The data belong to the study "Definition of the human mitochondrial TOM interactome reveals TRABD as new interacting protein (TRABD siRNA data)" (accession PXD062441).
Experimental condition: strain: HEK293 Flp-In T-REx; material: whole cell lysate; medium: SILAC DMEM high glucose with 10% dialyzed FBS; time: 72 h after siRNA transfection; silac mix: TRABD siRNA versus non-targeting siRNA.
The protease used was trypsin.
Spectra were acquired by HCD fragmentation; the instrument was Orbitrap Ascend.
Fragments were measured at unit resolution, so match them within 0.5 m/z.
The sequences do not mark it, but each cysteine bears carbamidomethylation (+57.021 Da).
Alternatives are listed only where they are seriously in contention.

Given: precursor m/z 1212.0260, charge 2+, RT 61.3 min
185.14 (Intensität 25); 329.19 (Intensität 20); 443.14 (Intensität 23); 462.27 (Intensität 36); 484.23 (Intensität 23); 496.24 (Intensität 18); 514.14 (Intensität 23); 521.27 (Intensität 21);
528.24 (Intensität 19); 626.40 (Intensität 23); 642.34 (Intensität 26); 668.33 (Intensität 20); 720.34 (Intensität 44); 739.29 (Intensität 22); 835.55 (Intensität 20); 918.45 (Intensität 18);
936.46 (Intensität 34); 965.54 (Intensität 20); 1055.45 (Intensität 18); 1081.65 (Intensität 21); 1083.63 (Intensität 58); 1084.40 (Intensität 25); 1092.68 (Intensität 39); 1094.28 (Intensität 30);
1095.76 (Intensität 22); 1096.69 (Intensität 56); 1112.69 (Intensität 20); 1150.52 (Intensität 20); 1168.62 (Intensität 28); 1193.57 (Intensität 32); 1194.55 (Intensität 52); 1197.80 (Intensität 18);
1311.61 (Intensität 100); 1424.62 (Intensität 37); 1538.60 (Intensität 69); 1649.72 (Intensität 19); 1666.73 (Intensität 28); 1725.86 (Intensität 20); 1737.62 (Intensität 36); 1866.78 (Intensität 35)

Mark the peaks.
185.14 y1 +R[Label:13C(6)15N(4)]
462.27 y4 +GYG
720.34 y6 +EE
835.55 y7 +D
936.46 y8 +T
1083.63 y9 +F
1311.61 y11 +VE
1424.62 y12 +L
1538.60 y13 +N
1666.73 y14 +Q
1737.62 y15 +A
1866.78 y16 +E
1112.69 b10
918.45 y8-H2O
1649.72 y14-NH3
1081.65 y19-H2O^2
668.33 b6-H2O
739.29 b7-H2O
1193.57 b11-H2O
1194.55 b11-NH3 or y10-H2O

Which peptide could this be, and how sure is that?
ENPSEEAQNLVEFTDEEGYGR[Label:13C(6)15N(4)] (0.99)

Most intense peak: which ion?
m/z 1311.61: y11, the last 11 residues (VEFTDEEGYGR), charge 1+.

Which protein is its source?
Splicing factor 3A subunit 3 (SF3A3, Q12874), residues 118 to 138.